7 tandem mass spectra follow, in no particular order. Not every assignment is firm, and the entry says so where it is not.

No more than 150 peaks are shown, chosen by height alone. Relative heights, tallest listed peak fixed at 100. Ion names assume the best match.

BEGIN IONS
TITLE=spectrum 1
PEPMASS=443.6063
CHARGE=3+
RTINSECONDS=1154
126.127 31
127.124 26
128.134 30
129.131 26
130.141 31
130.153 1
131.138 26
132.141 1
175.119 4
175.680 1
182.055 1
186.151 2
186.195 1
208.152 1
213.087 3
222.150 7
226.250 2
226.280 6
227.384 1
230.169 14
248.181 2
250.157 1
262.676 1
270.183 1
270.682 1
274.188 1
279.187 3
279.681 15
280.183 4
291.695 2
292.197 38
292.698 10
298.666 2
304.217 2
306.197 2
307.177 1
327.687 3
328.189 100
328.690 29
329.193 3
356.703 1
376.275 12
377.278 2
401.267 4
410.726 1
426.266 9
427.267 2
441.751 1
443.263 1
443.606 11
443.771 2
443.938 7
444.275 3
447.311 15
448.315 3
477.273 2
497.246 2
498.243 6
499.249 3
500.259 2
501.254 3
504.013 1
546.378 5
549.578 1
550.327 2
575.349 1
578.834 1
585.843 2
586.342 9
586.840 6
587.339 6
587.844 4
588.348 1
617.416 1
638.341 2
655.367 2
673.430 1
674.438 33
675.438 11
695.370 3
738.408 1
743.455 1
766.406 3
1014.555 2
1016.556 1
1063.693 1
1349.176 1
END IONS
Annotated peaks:
126.127	reporter
127.124	reporter
128.134	reporter
129.131	reporter
130.141	reporter
131.138	reporter
132.141	reporter iso1
213.087	int(PN[Deamidated])
222.150	b2++
230.169	whole tag
328.189	b4++
328.690	b4++ iso1
329.193	b4++ iso2
356.703	b5++
376.275	y1
377.278	y1 iso1
426.266	b2-NH3
427.267	b2-NH3 iso1
441.751	b7++
443.606	p+++
443.938	p+++ iso1
444.275	p+++ iso2
447.311	y2
448.315	y2 iso1
477.273	b8++
546.378	y3
617.416	y4
638.341	b4-NH3
655.367	b4
674.438	y5
675.438	y5 iso1
695.370	b5-NH3
766.406	b6-NH3
Candidate: [TMT6plex]-GRPN[Deamidated]GAVAK[TMT6plex]
Conf.: confident
Modified residues: a TMT 6/10/11-plex tag on the N-terminus, deamidation on N4 and a TMT 6/10/11-plex tag on K9
Monoisotopic mass: 1327.7978 Da
Explained intensity: 72%

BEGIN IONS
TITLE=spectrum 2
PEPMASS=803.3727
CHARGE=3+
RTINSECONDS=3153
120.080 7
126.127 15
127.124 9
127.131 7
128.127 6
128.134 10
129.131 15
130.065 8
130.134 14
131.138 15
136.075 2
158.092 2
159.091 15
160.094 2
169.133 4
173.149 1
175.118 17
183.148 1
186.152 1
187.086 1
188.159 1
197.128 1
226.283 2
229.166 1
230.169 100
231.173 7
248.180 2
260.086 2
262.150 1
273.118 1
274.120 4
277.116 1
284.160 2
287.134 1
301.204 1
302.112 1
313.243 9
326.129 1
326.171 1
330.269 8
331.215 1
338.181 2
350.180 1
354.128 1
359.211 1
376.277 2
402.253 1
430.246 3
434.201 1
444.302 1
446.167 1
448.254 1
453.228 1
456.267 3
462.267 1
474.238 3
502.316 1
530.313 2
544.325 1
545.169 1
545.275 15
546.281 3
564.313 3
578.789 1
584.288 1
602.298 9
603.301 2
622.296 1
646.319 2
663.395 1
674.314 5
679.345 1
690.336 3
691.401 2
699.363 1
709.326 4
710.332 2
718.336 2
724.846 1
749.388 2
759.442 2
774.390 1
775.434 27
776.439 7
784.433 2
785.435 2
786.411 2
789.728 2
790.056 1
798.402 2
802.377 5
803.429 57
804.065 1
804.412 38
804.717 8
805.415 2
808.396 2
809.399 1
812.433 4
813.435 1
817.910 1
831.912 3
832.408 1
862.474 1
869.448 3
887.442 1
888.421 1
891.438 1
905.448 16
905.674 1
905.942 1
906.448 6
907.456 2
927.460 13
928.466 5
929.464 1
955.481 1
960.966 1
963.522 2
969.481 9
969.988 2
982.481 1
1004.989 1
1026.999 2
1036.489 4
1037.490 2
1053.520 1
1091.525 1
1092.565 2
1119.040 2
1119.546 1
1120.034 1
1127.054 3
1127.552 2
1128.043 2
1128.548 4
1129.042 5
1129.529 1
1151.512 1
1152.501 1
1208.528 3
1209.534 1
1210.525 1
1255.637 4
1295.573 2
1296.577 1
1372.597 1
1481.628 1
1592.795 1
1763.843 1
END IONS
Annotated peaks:
126.127	reporter
127.124	reporter
127.131	reporter
128.127	reporter
128.134	reporter
129.131	reporter
130.134	reporter
131.138	reporter
158.092	y1-NH3
159.091	Imm-W
160.094	Imm-W iso1
175.118	y1
230.169	whole tag
231.173	whole tag iso1
260.086	int(SGD)
262.150	y2
284.160	int(PVS)
301.204	b1
326.171	int(PID)
402.253	a2
430.246	b2
446.167	int(DWSG)
453.228	y8++
462.267	y4
545.275	b3
546.281	b3 iso1
584.288	b4-H2O
602.298	b4
603.301	b4 iso1
622.296	y5
709.326	y6
710.332	y6 iso1
784.433	a6
808.396	y7
809.399	y7 iso1
812.433	b6
813.435	b6 iso1
887.442	y8-H2O
888.421	y8-NH3
905.448	y8
906.448	y8 iso1
907.456	y8 iso2
927.460	b7
928.466	b7 iso1
929.464	b7 iso2
1036.489	y9
1037.490	y9 iso1
1151.512	y10
1208.528	y11
1209.534	y11 iso1
1295.573	y12
1296.577	y12 iso1
Candidate: [TMT6plex]-AEN[Deamidated]GPIDWSGDMPVSC[Carbamidomethyl]SLSR
Conf.: confident
Modified residues: a TMT 6/10/11-plex tag on the N-terminus, deamidation on N3 and carbamidomethylation on C16
Monoisotopic mass: 2407.0987 Da
Explained intensity: 52%

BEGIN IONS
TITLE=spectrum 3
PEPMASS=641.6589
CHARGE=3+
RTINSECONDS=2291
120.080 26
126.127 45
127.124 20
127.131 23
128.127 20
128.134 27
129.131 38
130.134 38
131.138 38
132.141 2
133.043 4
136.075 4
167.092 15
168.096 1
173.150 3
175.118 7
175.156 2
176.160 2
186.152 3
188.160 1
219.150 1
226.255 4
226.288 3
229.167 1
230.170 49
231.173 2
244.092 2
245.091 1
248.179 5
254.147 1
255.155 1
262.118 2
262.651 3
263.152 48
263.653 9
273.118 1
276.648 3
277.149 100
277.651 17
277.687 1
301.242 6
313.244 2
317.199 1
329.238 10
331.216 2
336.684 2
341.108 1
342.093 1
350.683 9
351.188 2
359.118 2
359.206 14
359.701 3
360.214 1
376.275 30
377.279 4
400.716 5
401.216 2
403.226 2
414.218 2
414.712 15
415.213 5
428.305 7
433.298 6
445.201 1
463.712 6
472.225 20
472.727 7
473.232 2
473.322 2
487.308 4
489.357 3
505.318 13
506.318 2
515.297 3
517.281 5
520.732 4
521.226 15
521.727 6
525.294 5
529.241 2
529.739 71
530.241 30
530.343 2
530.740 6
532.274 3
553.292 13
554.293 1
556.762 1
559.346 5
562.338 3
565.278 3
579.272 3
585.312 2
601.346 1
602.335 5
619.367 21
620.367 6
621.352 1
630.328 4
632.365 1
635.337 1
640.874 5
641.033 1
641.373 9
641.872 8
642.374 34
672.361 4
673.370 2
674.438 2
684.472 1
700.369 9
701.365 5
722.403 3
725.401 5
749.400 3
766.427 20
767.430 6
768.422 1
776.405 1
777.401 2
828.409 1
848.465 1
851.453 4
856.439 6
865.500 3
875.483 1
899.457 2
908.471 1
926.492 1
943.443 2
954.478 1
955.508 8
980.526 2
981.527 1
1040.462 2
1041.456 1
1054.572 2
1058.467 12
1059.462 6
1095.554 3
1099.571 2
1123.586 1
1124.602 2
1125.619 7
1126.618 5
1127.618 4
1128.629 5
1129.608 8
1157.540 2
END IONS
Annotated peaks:
120.080	Imm-F
126.127	reporter
127.124	reporter
127.131	reporter
128.127	reporter
128.134	reporter
129.131	reporter
130.134	reporter
131.138	reporter
132.141	reporter iso1
230.170	whole tag
231.173	whole tag iso1
244.092	int(QD)
262.118	int(FN)
277.149	b2++
277.651	b2++ iso1
331.216	a1
350.683	b3++
351.188	b3++ iso1
359.118	int(QDD)
376.275	y1
377.279	y1 iso1
414.712	b4++
415.213	b4++ iso1
463.712	b5-NH3++
472.225	b5++
472.727	b5++ iso1
473.232	b5++ iso2
487.308	y2-H2O
505.318	y2
506.318	y2 iso1
520.732	b6-H2O++
521.226	b6-NH3++
521.727	b6-NH3++ iso1
525.294	a2
529.739	b6++
530.241	b6++ iso1
530.740	b6++ iso2
553.292	b2
554.293	b2 iso1
579.272	b7++
601.346	y3-H2O
602.335	y3-NH3
672.361	a3
673.370	a3 iso1
749.400	y4-NH3
766.427	y4
767.430	y4 iso1
848.465	y5-NH3
865.500	y5
943.443	b5
980.526	y6
981.527	y6 iso1
1040.462	b6-H2O
1058.467	b6
1059.462	b6 iso1
1095.554	y7
1157.540	b7
Candidate: [TMT6plex]-EH[Carbamidomethyl]FQDDVFNEK[TMT6plex]
Conf.: leaning

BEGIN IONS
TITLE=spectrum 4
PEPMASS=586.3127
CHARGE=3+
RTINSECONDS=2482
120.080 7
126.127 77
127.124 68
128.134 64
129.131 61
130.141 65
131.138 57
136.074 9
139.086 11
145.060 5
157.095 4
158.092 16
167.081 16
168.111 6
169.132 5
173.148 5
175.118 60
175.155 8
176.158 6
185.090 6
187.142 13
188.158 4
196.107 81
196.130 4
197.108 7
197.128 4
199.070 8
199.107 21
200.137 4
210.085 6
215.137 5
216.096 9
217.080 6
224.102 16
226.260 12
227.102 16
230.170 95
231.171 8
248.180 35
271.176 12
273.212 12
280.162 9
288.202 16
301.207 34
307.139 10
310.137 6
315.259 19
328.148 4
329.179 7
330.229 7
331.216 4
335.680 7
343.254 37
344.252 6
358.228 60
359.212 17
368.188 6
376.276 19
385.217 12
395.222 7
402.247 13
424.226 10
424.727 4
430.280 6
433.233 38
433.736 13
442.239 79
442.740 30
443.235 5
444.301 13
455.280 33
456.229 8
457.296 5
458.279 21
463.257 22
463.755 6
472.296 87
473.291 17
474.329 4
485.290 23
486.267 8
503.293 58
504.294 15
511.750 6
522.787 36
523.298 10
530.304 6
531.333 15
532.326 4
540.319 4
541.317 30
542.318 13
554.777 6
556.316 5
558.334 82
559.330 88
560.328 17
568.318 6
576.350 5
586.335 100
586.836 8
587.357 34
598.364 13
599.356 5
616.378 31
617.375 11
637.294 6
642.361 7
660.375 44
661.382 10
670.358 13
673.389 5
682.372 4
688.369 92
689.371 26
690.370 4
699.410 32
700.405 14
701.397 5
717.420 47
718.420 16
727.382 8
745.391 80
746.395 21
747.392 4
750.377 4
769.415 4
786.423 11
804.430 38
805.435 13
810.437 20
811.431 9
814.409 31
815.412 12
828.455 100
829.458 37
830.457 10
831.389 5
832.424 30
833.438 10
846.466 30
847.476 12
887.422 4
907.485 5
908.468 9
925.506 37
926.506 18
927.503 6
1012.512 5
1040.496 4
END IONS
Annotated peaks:
126.127	reporter
127.124	reporter
128.134	reporter
129.131	reporter
130.141	reporter
131.138	reporter
145.060	int(GS)
157.095	int(SP-CO)
158.092	y1-NH3
167.081	int(SP-H2O)
169.132	int(T[Dehydrated]L-CO)
175.118	y1
185.090	int(SP)
187.142	int(LT-CO)
197.128	int(T[Dehydrated]L)
199.070	int(ES-H2O)
199.107	int(PE-CO)
215.137	int(LT)
216.096	int(TN)
217.080	int(ES)
227.102	int(PE)
230.170	whole tag
231.171	whole tag iso1
271.176	y2-NH3
288.202	y2
310.137	int(PET[Dehydrated])
315.259	a1
329.179	int(LTN)
343.254	b1
385.217	y3-NH3
402.247	y3
444.301	a2
463.257	y8++
463.755	y8++ iso1
472.296	b2
486.267	y4-NH3
503.293	y4
504.294	y4 iso1
531.333	a3
541.317	b3-H2O
542.318	b3-H2O iso1
559.330	b3
560.328	b3 iso1
598.364	y5-H2O
599.356	y5-NH3
616.378	y5
660.375	a4
661.382	a4 iso1
670.358	b4-H2O
688.369	b4
689.371	b4 iso1
690.370	b4 iso2
699.410	y6
727.382	b5-H2O
745.391	b5
746.395	b5 iso1
747.392	b5 iso2
804.430	a6
805.435	a6 iso1
810.437	y7-H2O
811.431	y7-NH3
814.409	b6-H2O
815.412	b6-H2O iso1
828.455	y7
829.458	y7 iso1
830.457	y7 iso2
832.424	b6
925.506	y8
926.506	y8 iso1
927.503	y8 iso2
Candidate: [TMT6plex]-LESEGSPET[Dehydrated]LTNLR
Conf.: tentative
Also possible: [TMT6plex]-LESEGSPE[Dehydrated]TLTNLR (tentative)
These differ only in where the modification sits.

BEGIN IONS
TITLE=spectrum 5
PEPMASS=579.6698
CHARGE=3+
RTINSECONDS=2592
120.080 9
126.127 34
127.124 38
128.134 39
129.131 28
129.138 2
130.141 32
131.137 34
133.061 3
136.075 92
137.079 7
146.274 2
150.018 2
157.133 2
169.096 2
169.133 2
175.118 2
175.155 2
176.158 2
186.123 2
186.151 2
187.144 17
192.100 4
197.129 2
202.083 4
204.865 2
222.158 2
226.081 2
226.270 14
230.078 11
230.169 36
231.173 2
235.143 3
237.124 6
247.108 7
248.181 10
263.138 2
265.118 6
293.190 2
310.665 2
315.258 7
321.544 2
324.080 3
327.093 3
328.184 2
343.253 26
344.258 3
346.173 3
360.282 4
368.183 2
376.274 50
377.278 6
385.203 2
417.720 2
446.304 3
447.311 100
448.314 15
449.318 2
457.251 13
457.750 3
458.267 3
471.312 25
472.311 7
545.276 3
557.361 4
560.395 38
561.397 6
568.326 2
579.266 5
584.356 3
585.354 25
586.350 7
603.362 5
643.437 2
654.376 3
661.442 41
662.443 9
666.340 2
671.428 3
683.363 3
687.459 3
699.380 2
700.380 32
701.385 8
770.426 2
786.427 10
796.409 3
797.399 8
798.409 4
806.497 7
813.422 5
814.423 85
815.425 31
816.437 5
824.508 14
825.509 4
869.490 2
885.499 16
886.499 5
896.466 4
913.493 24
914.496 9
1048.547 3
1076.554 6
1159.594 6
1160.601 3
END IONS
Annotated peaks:
126.127	reporter
127.124	reporter
128.134	reporter
129.131	reporter
129.138	reporter
130.141	reporter
131.137	reporter
136.075	Imm-Y
137.079	Imm-Y iso1
202.083	int(NN[Deamidated]-CO)
230.078	int(NN[Deamidated])
230.169	whole tag
231.173	whole tag iso1
235.143	int(VY-CO)
237.124	int(YT-CO)
247.108	int(YT-H2O)
263.138	int(VY)
265.118	int(YT)
315.258	a1
343.253	b1
344.258	b1 iso1
376.274	y1
377.278	y1 iso1
447.311	y2
448.314	y2 iso1
449.318	y2 iso2
471.312	b2
472.311	b2 iso1
557.361	a3
560.395	y3
561.397	y3 iso1
568.326	b3-NH3
585.354	b3
643.437	y4-H2O
661.442	y4
662.443	y4 iso1
700.380	b4
701.385	b4 iso1
786.427	a5
796.409	b5-H2O
797.399	b5-NH3
798.409	b5-NH3 iso1
806.497	y5-H2O
814.423	b5
815.425	b5 iso1
824.508	y5
825.509	y5 iso1
885.499	a6
886.499	a6 iso1
896.466	b6-NH3
913.493	b6
914.496	b6 iso1
1076.554	b7
1159.594	b8-H2O
1160.601	b8-H2O iso1
Candidate: [TMT6plex]-LQNN[Deamidated]NVYTIAK[TMT6plex]
Conf.: confident
Modified residues: a TMT 6/10/11-plex tag on the N-terminus, deamidation on N4 and a TMT 6/10/11-plex tag on K11
Monoisotopic mass: 1735.9874 Da
Explained intensity: 84%

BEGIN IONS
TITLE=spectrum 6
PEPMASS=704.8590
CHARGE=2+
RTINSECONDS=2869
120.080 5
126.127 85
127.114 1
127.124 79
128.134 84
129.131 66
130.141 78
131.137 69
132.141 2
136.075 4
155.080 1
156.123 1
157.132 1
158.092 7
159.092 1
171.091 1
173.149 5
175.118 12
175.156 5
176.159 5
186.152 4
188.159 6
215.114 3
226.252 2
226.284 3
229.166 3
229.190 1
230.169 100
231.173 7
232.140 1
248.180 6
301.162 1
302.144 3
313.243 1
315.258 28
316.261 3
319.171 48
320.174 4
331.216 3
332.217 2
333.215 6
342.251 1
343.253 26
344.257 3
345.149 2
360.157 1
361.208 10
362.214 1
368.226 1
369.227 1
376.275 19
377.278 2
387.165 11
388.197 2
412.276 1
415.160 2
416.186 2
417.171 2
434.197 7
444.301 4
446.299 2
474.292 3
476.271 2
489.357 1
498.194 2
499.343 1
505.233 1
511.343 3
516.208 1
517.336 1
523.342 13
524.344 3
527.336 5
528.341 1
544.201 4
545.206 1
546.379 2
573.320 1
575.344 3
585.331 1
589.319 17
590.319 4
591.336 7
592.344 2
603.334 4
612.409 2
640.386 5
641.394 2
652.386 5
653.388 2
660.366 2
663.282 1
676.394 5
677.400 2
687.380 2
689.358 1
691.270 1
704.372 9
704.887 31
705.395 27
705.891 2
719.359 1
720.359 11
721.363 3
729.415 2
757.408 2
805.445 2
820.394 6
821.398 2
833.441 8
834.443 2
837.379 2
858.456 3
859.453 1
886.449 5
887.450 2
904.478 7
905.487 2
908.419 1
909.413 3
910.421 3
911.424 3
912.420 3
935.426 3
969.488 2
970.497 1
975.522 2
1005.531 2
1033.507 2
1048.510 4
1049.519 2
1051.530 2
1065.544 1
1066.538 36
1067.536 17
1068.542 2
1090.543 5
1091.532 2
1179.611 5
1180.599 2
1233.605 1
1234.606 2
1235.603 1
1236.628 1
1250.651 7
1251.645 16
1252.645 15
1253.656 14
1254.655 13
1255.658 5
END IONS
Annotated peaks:
126.127	reporter
127.124	reporter
128.134	reporter
129.131	reporter
130.141	reporter
131.137	reporter
132.141	reporter iso1
158.092	y1-NH3
175.118	y1
215.114	y2-NH3
230.169	whole tag
231.173	whole tag iso1
232.140	y2
301.162	y3-H2O
302.144	y3-NH3
319.171	y3
320.174	y3 iso1
333.215	a1
360.157	int(IDM)
361.208	b1
362.214	b1 iso1
416.186	y4-H2O
417.171	y4-NH3
434.197	y4
446.299	a2
474.292	b2
505.233	y5
589.319	b3
590.319	b3 iso1
689.358	y7
720.359	b4
721.363	b4 iso1
805.445	a5
820.394	y8
821.398	y8 iso1
833.441	b5
834.443	b5 iso1
904.478	b6
905.487	b6 iso1
935.426	y9
975.522	b7
1048.510	y10
1049.519	y10 iso1
1090.543	b8
1234.606	b10
1235.603	b10 iso1
Candidate: [TMT6plex]-MIDMLAAN[Deamidated]SGR
Conf.: confident
Modified residues: a TMT 6/10/11-plex tag on the N-terminus and deamidation on N8
Monoisotopic mass: 1407.7053 Da
Explained intensity: 61%

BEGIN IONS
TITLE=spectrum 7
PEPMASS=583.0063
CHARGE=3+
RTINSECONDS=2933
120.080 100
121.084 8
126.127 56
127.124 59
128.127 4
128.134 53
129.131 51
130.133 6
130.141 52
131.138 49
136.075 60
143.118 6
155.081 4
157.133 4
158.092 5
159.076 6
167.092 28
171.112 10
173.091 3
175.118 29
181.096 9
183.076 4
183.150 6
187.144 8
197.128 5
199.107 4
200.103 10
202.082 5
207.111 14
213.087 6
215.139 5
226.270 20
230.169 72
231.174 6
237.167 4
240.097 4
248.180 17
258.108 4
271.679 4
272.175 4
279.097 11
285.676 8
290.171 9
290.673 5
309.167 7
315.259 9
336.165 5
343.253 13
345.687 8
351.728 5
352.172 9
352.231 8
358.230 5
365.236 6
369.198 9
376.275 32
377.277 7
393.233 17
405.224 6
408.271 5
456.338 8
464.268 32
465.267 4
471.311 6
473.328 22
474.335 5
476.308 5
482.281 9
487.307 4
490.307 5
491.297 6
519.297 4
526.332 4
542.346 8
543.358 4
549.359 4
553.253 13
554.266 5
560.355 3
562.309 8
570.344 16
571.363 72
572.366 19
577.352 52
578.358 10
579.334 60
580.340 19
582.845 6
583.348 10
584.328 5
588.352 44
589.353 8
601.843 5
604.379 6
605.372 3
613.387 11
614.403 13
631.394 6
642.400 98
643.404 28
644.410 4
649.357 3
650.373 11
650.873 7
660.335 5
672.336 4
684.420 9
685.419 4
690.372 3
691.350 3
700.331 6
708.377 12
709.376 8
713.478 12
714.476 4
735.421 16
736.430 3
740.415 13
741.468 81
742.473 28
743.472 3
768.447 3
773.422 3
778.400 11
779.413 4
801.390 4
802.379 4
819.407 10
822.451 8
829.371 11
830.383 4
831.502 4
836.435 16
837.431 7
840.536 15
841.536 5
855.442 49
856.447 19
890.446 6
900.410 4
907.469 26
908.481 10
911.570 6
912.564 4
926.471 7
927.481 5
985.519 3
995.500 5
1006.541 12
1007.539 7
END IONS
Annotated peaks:
126.127	reporter
127.124	reporter
128.127	reporter
128.134	reporter
129.131	reporter
130.133	reporter
130.141	reporter
131.138	reporter
158.092	y1-NH3
175.118	y1
230.169	whole tag
231.174	whole tag iso1
290.171	y4++
290.673	y4++ iso1
315.259	a1
343.253	b1
345.687	y5-H2O++
352.172	y2-NH3
369.198	y2
405.224	int(PLH[Carbamidomethyl])
456.338	b2
464.268	y3-H2O
482.281	y3
562.309	y4-NH3
571.363	b3
572.366	b3 iso1
579.334	y4
580.340	y4 iso1
614.403	a4
642.400	b4
643.404	b4 iso1
644.410	b4 iso2
690.372	y5-H2O
691.350	y5-NH3
708.377	y5
709.376	y5 iso1
713.478	a5
714.476	a5 iso1
741.468	b5
742.473	b5 iso1
743.472	b5 iso2
819.407	y6-NH3
836.435	y6
837.431	y6 iso1
840.536	b6
841.536	b6 iso1
890.446	y7-NH3
907.469	y7
911.570	b7
1006.541	y8
1007.539	y8 iso1
Candidate: [TMT6plex]-ILDAVVAQEPLH[Carbamidomethyl]R
Conf.: fairly confident
Modified residues: a TMT 6/10/11-plex tag on the N-terminus and carbamidomethylation on H12
Monoisotopic mass: 1745.9991 Da
Explained intensity: 53%

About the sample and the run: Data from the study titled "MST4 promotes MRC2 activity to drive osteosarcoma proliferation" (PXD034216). The sample was obtained from Homo sapiens. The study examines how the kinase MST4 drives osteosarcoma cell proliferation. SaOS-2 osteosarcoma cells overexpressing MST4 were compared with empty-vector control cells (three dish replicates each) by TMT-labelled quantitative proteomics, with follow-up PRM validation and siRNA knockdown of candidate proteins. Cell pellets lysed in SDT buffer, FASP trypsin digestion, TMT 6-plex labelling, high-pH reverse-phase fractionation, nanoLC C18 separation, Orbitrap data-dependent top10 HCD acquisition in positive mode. Experimental condition: strain: SaOS-2; material: osteosarcoma cells; tmt mix: MST4 overexpression and empty vector control, three replicates each. The digest was prepared with trypsin. The instrument in this experiment was Orbitrap Fusion; ions were fragmented by HCD.